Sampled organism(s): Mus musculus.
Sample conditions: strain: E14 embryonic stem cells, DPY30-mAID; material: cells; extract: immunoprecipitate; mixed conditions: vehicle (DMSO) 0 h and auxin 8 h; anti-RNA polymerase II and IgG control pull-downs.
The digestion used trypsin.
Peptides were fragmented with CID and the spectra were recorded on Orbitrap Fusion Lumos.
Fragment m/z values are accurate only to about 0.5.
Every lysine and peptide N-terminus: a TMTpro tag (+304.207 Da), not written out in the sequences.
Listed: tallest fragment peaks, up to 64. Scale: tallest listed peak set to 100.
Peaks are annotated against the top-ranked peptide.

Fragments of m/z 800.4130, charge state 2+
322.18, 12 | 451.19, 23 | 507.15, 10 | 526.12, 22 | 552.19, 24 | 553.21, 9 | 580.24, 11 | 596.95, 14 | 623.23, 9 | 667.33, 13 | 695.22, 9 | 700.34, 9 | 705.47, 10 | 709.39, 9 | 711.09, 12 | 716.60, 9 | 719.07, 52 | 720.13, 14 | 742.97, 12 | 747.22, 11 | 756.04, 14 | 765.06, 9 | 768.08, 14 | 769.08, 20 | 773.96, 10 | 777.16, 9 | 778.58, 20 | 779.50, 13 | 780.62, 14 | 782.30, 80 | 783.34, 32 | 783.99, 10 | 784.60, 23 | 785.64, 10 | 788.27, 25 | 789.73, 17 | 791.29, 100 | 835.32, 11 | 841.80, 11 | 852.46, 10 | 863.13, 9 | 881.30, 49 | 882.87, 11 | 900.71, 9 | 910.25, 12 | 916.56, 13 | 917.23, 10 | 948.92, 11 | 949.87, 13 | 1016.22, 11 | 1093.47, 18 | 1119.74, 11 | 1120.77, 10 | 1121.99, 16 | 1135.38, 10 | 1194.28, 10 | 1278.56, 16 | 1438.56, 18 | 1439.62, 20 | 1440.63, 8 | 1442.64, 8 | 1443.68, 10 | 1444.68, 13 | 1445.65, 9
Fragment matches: 322.18 = y2 +FR | 451.19 = y3 +E | 580.24 = y4 +E | 667.33 = y5 +S | 768.08 = y6 +T | 881.30 = y7 +L | 1093.47 = y9 +PD | 507.15 = b2 +TT | 719.07 = b4 +PD | 1278.56 = b9 | 791.29 = parent-H2O++ | 720.13 = b4 isotope
Interpretation: TTPDLTSEEFR
Match confidence: 0.99
Formula: C63[13C]7H111N15[15N]2O25 | Calculated mass: 1598.8113 Da | Intensity explained: 31% | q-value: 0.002 | Observed mass: 1598.811 Da | Order taken from the database: T1-T2, P3-D4, F10-R11